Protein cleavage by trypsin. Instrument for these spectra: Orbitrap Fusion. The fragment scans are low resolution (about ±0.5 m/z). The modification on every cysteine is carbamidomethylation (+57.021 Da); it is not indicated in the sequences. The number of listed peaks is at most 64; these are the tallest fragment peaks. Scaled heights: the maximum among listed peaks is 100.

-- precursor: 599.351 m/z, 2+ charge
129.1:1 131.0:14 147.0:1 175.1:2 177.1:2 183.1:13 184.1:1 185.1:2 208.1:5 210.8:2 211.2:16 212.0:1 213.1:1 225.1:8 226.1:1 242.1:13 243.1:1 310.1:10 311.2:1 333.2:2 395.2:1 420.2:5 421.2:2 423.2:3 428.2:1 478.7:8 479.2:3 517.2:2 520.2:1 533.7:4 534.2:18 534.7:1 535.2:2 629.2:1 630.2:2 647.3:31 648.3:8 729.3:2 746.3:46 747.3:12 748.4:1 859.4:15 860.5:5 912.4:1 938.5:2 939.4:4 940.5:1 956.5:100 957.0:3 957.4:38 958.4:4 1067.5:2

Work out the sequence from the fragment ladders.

Given a precursor m/z of 599.351 and a charge of 2+, the neutral mass equals 1196.687 Da.

y ladder as read from the C-terminus, with water plus a proton (19.018) as the base:
y1 175.1: +156.1 = R
y3 333.2: +158.1 = a gap consistent with A + S, or G + T
y4 420.2: +87.0 = S
y5 534.2: +114.0 = N
y6 647.3: +113.1 = L/I
y7 746.3: +99.0 = V
y8 859.4: +113.1 = L/I
y9 956.5: +97.1 = P
Interval from the last y ion to the full peptide (MH+): 241.2 = a gap consistent with K/Q + L/I

So far the sequence reads <241.2>PLVLNS<158.1>R, with masses in place of the unread parts. Each L may be isoleucine.

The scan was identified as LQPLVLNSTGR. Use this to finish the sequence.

241.2: LQ, 241.143 by calculation
158.1: TG, 158.069 by calculation
Whole peptide: calculated 1196.688 Da, measured 1196.687.

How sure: very strong
Peak identities:
175.1 y1
225.1 b2-NH3
242.1 b2
333.2 y3
420.2 y4
421.2 y4 M+1
478.7 y9++
517.2 y5-NH3
533.7 y10-H2O++
534.2 y5
630.2 y6-NH3
647.3 y6
648.3 y6 M+1
746.3 y7
747.3 y7 M+1
859.4 y8
860.5 y8 M+1
939.4 y9-NH3
940.5 y9-NH3 M+1
956.5 y9
1067.5 y10-NH3